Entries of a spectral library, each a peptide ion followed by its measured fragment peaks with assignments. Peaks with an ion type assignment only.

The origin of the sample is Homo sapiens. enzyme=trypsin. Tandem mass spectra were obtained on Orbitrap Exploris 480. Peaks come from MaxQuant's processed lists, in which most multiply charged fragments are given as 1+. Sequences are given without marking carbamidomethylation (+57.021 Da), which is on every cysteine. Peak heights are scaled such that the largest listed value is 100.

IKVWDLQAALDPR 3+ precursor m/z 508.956
159.0922	5 [immonium W]
175.1203	9 [y1]
272.1729	100 [y2]
571.3222	11 [y5]
642.3618	38 [b5]
755.4490	9 [b6]
883.5078	13 [b7]
ID confidence: almost certain